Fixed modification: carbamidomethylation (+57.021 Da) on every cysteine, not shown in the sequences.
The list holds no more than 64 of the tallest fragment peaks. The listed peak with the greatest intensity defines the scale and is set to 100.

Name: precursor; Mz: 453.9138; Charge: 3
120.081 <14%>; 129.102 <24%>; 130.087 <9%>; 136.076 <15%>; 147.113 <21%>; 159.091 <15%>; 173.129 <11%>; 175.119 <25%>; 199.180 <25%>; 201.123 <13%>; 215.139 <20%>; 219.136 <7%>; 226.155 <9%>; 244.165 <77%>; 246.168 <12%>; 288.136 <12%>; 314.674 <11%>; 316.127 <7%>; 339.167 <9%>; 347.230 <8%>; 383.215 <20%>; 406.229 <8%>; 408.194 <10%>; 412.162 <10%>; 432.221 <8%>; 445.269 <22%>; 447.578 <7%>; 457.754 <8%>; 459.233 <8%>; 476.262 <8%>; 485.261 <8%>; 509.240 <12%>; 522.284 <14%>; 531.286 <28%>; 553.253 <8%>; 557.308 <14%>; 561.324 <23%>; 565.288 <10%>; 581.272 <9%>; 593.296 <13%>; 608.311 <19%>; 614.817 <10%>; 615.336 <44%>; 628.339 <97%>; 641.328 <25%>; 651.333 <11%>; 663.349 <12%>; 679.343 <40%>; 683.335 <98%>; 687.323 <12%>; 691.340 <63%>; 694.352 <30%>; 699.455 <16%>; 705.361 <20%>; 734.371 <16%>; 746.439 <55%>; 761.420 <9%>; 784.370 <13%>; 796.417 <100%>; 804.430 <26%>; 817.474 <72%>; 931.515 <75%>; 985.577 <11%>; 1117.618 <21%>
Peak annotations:
| m/z | ion |
|---|---|
| 129.102 | y1-H2O |
| 130.087 | y1-NH3 |
| 147.113 | y1 |
| 159.091 | imm(W) |
| 215.139 | a2 |
| 347.230 | y3 |
| 457.754 | y9-NH3^2 |
| 561.324 | y5 |
| 614.817 | y11-H2O^2 |
| 746.439 | y7 |
| 817.474 | y8 |
| 931.515 | y9 |
| 1117.618 | y10 |
First choice: IEWNAGKDVTVK (0.99)
PTMs: none
Calculated monoisotopic mass: 1358.7194 Da
Error: +0.1 ppm
Explained intensity: 24%
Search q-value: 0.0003
From protein: Uncharacterized protein (CHLRE_09g416350v5, A8J513)
Location: 188-199
Species: Chlamydomonas reinhardtii

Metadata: The material is from Chlamydomonas reinhardtii. Sample conditions: material: cells, membrane-enriched pellet; treatment: control (UV-B blocked); time: 16 h; medium: High Salt Medium. Proteins were subjected to digestion with trypsin. Acquisition instrument: Q Exactive HF.